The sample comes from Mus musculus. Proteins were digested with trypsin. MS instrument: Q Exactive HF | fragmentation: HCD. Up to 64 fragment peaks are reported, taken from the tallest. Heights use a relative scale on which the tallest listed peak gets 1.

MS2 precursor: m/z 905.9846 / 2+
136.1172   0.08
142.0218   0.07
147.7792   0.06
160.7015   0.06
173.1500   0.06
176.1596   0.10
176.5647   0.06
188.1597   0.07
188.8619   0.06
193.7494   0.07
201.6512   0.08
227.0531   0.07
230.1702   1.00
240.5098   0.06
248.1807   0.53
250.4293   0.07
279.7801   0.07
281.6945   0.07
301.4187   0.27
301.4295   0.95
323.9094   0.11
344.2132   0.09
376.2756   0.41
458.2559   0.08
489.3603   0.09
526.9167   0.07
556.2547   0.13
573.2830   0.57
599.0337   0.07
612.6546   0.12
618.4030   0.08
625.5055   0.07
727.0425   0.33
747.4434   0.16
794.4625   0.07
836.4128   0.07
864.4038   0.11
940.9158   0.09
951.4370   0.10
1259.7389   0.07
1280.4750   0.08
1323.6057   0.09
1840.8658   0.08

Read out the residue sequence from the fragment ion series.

A precursor at m/z 905.9846 with charge 2+ means a neutral mass of 1809.955 Da.

From the C-terminus, the y series, with water plus one proton (19.018) as its origin:
y1 376.2756: +357.2578 = K(+229.16)
y2 489.3603: +113.0847 = L/I
y3 618.4030: +129.0427 = E
y4 747.4434: +129.0404 = E
Step from the final y ion to the whole peptide (MH+): 1063.52 = an unread stretch

Series: b; read from: N-terminus; start: a proton (1.007):
b1 344.2132: +343.2059 = N with the terminal +229.16
b2 458.2559: +114.0427 = N
b3 573.2830: +115.0271 = D
b5 864.4038: +291.1208 = a gap, perhaps Q + Y
b6 951.4370: +87.0332 = S

From b 951.4370, y 747.4434 and the neutral mass: 113.09 = L/I

These steps get as far as [+229.1629]-NND[291.1208 Da]SLEELK[+229.1629], leaving the gaps open. Leu and Ile weigh the same, so both are written L.

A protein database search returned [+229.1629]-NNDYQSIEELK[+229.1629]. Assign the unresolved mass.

- YQ: calculated 291.122, observed 291.1208
Its calculated mass is 1809.951 Da, and the precursor gives 1809.955.

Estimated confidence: very strong, 99%
Assigned peaks: 376.2756 [y1] | 489.3603 [y2] | 618.4030 [y3] | 747.4434 [y4] | 344.2132 [b1] | 458.2559 [b2] | 573.2830 [b3] | 864.4038 [b5] | 951.4370 [b6] | 556.2547 [b3-NH3] | 836.4128 [a5] | 230.1702 [cleaved tag]